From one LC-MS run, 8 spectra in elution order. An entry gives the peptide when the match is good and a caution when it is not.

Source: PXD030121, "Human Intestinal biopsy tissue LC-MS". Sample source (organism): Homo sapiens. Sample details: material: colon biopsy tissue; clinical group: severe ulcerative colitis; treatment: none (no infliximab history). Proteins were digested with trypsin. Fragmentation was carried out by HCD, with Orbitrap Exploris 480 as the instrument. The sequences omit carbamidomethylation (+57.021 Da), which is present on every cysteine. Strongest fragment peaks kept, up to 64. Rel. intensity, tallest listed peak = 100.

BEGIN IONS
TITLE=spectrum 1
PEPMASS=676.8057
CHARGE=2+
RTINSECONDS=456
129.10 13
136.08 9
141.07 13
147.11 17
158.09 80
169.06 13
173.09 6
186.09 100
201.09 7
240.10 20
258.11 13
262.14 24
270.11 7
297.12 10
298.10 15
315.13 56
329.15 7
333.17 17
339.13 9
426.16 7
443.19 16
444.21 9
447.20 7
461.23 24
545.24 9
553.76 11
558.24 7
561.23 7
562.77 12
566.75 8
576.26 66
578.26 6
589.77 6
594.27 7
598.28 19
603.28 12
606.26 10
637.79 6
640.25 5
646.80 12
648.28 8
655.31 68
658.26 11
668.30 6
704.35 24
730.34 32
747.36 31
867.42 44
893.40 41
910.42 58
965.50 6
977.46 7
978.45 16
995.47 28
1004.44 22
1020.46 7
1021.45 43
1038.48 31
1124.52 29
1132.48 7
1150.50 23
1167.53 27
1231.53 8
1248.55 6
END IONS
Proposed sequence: NAEQYK(+43.01)DQADK
Confidence: 90%
Elemental formula: C55H85N17O23 | From protein: Myosin-9 (MYH9, P35579) | Protein's organism: Homo sapiens
Peaks accounted for: 129.10 y1-H2O, 136.08 imm Y, 147.11 y1, 158.09 a2, 169.06 b2-NH3, 173.09 int. AE-CO, 186.09 b2, 201.09 int. AE, 240.10 int. EQ-H2O, 258.11 int. EQ, 262.14 y2, 297.12 b3-H2O, 298.10 b3-NH3, 315.13 b3, 329.15 int. AEQ, 333.17 y3, 426.16 b4-NH3, 443.19 b4, 444.21 y4-NH3, 447.20 y7-NH3 2+, 461.23 y4, 558.24 y5-H2O, 576.26 y5, 578.26 int. QYK(+43.01)D, 668.30 precursor-NH3 2+, 730.34 y6-NH3, 747.36 y6, 893.40 y7-NH3, 910.42 y7, 1021.45 y8-NH3, 1038.48 y8, 1150.50 y9-NH3, 1167.53 y9

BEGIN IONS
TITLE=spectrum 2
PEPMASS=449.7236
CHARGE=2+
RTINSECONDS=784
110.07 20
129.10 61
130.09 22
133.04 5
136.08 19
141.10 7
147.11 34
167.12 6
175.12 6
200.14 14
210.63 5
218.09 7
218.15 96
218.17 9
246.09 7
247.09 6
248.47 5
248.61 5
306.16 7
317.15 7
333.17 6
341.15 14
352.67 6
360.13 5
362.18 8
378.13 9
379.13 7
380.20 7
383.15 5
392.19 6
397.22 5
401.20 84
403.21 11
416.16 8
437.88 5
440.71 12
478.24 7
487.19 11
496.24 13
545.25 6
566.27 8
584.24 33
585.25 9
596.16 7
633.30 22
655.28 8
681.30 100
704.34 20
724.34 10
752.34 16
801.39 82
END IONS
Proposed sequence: PPAHYDAK
Confidence: 99%
Elemental formula: C41H59N11O12 | From protein: Annexin A6 (ANXA6, P08133) | Protein's organism: Homo sapiens | Specificity: one end was not made by the enzyme
Peaks accounted for: 110.07 imm H, 129.10 y1-H2O, 130.09 y1-NH3, 136.08 imm Y, 147.11 y1, 167.12 a2, 200.14 y2-H2O, 218.15 y2, 306.16 int. PAH, 317.15 y5 2+, 333.17 y3, 341.15 b6 2+, 352.67 y6 2+, 392.19 y7-H2O 2+, 401.20 y7 2+, 403.21 b4, 416.16 int. HYD, 440.71 precursor-H2O 2+, 478.24 y4-H2O, 496.24 y4, 566.27 b5, 584.24 int. PAHYD, 633.30 y5, 655.28 int. PAHYDA, 681.30 b6, 704.34 y6, 724.34 a7, 752.34 b7, 801.39 y7

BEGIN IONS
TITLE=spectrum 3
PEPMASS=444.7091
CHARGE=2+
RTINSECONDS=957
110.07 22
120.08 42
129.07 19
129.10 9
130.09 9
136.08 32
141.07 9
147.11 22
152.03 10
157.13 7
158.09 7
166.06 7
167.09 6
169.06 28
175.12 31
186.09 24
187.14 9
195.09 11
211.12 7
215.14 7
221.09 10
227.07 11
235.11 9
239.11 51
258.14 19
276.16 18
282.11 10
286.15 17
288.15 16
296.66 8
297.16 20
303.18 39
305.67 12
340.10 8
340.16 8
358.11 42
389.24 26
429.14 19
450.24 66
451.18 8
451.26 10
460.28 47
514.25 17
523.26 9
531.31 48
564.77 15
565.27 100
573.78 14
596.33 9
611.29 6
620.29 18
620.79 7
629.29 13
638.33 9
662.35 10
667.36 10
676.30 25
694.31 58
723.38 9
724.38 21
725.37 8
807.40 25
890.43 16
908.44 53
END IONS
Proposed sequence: ED(-18.01)MAALEK
Confidence: 55%
Alternatives: E(-18.01)DMAALEK, 35%
Same sequence; the site is what is uncertain.
Peaks accounted for for the leading candidate: 129.10 y1-H2O, 130.09 y1-NH3, 147.11 y1, 227.07 b2, 258.14 y2-H2O, 276.16 y2, 340.10 b3-H2O, 358.11 b3, 389.24 y3, 429.14 b4, 460.28 y4, 531.31 y5, 662.35 y6

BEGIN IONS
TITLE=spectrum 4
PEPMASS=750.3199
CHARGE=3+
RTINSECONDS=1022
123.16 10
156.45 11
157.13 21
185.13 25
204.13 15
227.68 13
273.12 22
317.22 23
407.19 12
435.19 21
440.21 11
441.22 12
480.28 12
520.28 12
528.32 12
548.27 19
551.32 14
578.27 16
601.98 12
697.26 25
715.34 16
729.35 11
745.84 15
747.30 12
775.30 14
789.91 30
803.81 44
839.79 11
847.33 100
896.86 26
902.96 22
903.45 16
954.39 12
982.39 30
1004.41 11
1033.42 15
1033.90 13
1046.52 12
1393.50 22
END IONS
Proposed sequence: LATGNVSGGVCDDCQHNTMGR
Confidence: 90%
Elemental formula: C86H141N31O34S3 | From protein: Laminin subunit beta-1 (LAMB1, P07942) | Protein's organism: Homo sapiens | Specificity: one end was not made by the enzyme
Peaks accounted for: 157.13 a2, 185.13 b2, 273.12 int. TGN, 440.21 b5-NH3, 578.27 y5, 697.26 y11 2+, 715.34 y6, 775.30 y13 2+, 803.81 y14 2+, 847.33 y15 2+, 896.86 y16 2+, 982.39 y18 2+, 1393.50 y11

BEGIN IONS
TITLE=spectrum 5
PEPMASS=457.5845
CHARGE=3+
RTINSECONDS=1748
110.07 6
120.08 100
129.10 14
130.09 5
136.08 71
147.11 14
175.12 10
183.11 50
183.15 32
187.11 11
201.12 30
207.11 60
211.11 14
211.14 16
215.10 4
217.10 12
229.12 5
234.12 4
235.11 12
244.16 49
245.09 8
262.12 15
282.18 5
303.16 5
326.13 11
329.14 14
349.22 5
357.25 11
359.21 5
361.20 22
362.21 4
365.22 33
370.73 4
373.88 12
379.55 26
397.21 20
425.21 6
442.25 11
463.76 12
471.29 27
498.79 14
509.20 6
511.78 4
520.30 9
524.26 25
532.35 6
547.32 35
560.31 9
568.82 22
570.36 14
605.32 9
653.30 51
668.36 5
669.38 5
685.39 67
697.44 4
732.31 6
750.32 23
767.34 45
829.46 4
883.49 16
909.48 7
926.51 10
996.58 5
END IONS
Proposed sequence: AYPLADAHLTK(+43.01)K
Confidence: 70%
Alternatives: something unlisted, 30%
Peaks accounted for: 110.07 imm H, 129.10 y1-H2O, 130.09 y1-NH3, 136.08 imm Y, 147.11 y1, 207.11 a2, 217.10 b2-H2O, 235.11 b2, 282.18 int. PLA, 362.21 y6-NH3 2+, 370.73 y6 2+, 379.55 y10 3+, 397.21 int. PLAD, 463.76 y8 2+, 511.78 y9-NH3 2+, 520.30 y9 2+, 532.35 y4, 560.31 y10-NH3 2+, 568.82 y10 2+, 909.48 y8-NH3, 926.51 y8

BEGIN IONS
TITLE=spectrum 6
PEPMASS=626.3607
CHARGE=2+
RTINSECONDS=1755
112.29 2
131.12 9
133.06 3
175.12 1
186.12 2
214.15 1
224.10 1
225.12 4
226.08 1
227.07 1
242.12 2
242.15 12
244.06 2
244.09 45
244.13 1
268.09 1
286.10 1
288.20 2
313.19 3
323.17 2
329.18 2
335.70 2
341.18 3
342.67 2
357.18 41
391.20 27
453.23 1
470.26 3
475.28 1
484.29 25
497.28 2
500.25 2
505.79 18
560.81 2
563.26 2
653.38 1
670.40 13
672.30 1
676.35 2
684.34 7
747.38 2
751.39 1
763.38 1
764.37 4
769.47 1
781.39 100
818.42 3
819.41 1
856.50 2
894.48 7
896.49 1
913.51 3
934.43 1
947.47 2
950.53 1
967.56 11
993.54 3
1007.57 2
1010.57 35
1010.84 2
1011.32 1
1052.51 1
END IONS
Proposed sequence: LQPGSVPK(+43.01)INR
Confidence: 80%
Alternatives: something unlisted, 20%
Peaks accounted for: 175.12 y1, 214.15 a2, 225.12 b2-NH3, 242.15 b2, 335.70 y5 2+, 341.18 int. PGSV, 497.28 y9-NH3 2+, 505.79 y9 2+, 560.81 y10-H2O 2+, 653.38 y5-NH3, 670.40 y5, 769.47 y6, 856.50 y7, 896.49 y8-NH3, 913.51 y8, 993.54 y9-NH3, 1010.57 y9

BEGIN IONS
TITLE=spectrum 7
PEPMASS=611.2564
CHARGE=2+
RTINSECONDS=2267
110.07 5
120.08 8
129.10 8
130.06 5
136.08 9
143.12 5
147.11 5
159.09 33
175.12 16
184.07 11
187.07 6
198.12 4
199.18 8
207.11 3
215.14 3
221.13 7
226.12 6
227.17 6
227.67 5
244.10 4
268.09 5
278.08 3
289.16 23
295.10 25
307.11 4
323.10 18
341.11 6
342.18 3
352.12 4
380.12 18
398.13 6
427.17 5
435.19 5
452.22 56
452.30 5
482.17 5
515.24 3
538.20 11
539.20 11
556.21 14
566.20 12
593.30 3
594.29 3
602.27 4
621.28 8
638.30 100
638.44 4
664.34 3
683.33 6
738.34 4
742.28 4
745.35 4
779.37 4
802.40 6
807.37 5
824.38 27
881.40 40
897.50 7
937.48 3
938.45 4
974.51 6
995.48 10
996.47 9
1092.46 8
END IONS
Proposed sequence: ED(-18.01)GGGWWYNR
Confidence: 75%
Alternatives: E(-18.01)DGGGWWYNR, 10%; something unlisted, 15%
Same sequence; the site is what is uncertain.
From protein: Fibrinogen beta chain (FGB, P02675) | Protein's organism: Homo sapiens
Peaks accounted for for the leading candidate: 136.08 imm Y, 159.09 imm W, 175.12 y1, 244.10 int. GW, 289.16 y2, 323.10 b4-H2O, 341.11 b4, 380.12 b5-H2O, 398.13 b5, 435.19 y3-NH3, 452.22 y3, 566.20 b6-H2O, 621.28 y4-NH3, 638.30 y4, 824.38 y5, 881.40 y6, 1092.46 y9

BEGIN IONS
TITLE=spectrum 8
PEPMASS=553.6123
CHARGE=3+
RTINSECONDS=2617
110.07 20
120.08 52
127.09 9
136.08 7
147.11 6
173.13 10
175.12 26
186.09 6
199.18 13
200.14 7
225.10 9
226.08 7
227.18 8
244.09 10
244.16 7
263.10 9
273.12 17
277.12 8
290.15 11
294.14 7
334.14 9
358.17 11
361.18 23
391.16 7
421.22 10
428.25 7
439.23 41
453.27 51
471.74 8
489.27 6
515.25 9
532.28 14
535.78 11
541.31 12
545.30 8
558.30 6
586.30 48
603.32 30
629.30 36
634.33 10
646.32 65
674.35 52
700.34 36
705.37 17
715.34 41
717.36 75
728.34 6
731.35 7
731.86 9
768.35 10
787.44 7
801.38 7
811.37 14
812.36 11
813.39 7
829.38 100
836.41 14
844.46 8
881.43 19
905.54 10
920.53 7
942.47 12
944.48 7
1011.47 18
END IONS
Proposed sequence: HSTIFENLANK(+43.01)ADR
Confidence: 90%
Elemental formula: C70H111N23O24 | From protein: Serotransferrin (TF, P02787) | Protein's organism: Homo sapiens
Peaks accounted for: 110.07 imm H, 120.08 imm F, 175.12 y1, 186.09 int. AN, 225.10 b2, 226.08 int. EN-H2O, 244.09 int. EN, 277.12 int. FE, 290.15 y2, 358.17 b6 2+, 361.18 y3, 391.16 int. FEN, 421.22 b4-H2O, 439.23 b4, 471.74 b8 2+, 515.25 y4-NH3, 532.28 y4, 558.30 a5, 586.30 b5, 629.30 y5-NH3, 646.32 y5, 700.34 y6-NH3, 715.34 b6, 717.36 y6, 811.37 b7-H2O, 829.38 b7, 942.47 b8, 944.48 y8